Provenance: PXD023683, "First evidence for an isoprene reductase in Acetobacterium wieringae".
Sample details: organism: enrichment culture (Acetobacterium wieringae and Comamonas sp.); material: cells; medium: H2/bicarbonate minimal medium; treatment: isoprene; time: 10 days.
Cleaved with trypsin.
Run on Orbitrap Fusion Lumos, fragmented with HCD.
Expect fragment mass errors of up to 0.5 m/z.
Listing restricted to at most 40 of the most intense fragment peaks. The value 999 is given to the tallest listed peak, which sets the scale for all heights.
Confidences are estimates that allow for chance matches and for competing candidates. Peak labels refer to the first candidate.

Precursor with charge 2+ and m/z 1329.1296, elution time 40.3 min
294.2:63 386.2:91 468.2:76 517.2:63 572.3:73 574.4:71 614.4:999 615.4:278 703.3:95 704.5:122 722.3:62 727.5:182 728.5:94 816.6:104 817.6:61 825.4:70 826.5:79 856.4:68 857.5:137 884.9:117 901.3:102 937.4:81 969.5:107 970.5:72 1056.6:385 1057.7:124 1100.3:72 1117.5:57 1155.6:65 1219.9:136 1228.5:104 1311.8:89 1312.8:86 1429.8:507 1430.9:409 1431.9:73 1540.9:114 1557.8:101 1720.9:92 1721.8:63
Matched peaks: y_15+ 1429.8, y_15+ isotope 1430.9, y_9+ or b_8+ 857.5, y_17-NH3+ 1540.9, b_13+ 1228.5, y_20++ or b_19++ 901.3, y_17+ 1557.8, b_3+ or y_4+ 386.2, y_6+ 572.3, b_15++ 722.3
Hits: {"DRNANNATSGVAGVDLTGSDIGADGGPR": 0.50, "anything else": 0.50}
Precursor neutral mass: 2656.245 Da